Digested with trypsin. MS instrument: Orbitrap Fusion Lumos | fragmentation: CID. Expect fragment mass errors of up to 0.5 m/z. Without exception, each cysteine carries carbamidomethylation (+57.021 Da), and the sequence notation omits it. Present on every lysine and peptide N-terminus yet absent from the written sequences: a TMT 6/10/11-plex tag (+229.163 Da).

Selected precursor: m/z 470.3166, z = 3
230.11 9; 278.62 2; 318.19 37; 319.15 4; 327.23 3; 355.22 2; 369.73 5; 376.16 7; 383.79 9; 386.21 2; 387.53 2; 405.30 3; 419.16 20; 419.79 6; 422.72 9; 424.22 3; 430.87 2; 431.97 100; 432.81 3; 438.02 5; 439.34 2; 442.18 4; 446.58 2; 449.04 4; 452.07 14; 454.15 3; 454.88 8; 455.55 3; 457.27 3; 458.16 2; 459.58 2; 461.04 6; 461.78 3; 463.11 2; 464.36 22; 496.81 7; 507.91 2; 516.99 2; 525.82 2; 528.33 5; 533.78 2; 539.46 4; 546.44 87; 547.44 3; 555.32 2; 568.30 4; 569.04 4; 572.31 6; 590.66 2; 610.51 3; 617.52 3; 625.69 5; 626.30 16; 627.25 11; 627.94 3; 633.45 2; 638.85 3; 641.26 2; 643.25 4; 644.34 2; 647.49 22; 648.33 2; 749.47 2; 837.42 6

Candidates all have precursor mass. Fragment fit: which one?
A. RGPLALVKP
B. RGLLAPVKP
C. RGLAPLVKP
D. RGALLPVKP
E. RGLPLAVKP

Answer: E

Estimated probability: 98%
Matched peaks:
- 572.31: y3 +VKP
- 643.25: y4 +A
- 386.21: b1 +R
- 327.23: b4++ +GLP
- 383.79: b5++ +L
- 837.42: b6 +A
- 419.16: b6++
- 647.49: b8++ +VK
- 431.97: b8+++
- 626.30: y4-NH3
- 318.19: b4-H2O++
- 528.33: a3
- 464.36: prec-H2O+++
- 644.34: y4 M+1